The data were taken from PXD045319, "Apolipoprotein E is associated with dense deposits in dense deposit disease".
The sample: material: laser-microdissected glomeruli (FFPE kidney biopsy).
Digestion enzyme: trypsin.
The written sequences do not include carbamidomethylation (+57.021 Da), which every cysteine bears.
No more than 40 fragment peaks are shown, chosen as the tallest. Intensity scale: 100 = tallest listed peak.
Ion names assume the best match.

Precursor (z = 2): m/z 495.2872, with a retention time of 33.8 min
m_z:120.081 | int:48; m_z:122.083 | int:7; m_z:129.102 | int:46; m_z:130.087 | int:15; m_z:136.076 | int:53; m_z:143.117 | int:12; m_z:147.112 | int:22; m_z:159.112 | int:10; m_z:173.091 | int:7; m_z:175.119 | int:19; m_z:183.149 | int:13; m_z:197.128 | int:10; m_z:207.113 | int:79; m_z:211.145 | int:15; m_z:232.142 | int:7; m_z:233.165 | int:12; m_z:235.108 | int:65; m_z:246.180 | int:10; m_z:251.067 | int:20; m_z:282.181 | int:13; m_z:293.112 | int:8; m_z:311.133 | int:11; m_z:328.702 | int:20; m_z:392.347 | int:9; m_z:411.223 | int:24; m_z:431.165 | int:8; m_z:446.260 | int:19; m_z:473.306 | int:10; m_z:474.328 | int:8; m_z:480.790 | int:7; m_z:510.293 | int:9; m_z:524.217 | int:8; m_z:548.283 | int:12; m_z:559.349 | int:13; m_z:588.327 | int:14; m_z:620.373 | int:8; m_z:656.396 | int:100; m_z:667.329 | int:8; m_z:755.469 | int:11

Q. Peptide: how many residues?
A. Residues: 9.

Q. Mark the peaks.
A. 129.10: y(1)-H2O; 130.09: y(1)-NH3; 136.08: imm(Y); 147.11: y(1); 183.15: int(PI-CO); 197.13: int(VP); 207.11: a(2); 211.15: int(PI); 235.11: b(2); 246.18: y(2); 282.18: int(PIA); 328.70: y(6)++; 411.22: int(PIAQ[Deamidated]); 446.26: y(4); 510.29: int(PIAQ[Deamidated]V); 559.35: y(5); 656.40: y(6); 755.47: y(7)

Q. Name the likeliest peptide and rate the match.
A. AYVPIAQ[Deamidated]VK (0.95)

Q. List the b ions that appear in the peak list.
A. b2.

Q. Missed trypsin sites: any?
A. Zero.

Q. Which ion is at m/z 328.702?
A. m/z 328.702 is identified as y(6)++, representing the last 6 residues (PIAQVK), charge 2+.

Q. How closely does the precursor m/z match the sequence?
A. The m/z should be 495.2869 in theory, so the error is +0.5 ppm.